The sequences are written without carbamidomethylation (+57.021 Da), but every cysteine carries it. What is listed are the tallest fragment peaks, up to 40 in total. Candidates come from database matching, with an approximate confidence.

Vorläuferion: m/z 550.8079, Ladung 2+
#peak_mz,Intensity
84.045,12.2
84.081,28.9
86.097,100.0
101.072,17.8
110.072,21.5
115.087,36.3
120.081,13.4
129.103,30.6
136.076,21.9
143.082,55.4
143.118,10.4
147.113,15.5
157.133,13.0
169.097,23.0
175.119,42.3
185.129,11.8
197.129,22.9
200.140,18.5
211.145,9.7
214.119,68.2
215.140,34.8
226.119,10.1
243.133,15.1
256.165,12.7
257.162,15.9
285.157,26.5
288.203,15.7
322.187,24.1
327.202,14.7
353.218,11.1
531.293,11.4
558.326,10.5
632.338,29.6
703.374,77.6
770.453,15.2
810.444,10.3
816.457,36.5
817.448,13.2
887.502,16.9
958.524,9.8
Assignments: imm. E-H2O at 84.045; imm. L/I at 86.097; a2 at 115.087; b2 at 143.082; int AL-CO at 157.133; y1 at 175.119; int AL at 185.129; b3 at 214.119; int EL-CO at 215.140; int EL at 243.133; int AAL at 256.165; a4 at 257.162; b4 at 285.157; y2 at 288.203; int AAAL at 327.202; y4 at 531.293; y5 at 632.338; y6 at 703.374; y7 at 816.457; y8 at 887.502; y9 at 958.524
Best hit: AAAALATNELR (prob. 99%)
PTMs: none
Formula: C46H81N15O16
Mass error: +2.4 ppm
Cleavages seen: 8 of 10
Source protein: Adenylosuccinate lyase (OGH68_31160, A0ABY6IIF1)
Neutral mass: 1099.601 Da
Order taken from the database: N8-E9

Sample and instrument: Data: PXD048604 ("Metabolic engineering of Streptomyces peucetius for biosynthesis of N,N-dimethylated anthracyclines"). Species: Streptomyces peucetius subsp. caesius. The protease used was trypsin. The fragmentation method was HCD, and the measurements were made on Q Exactive HF.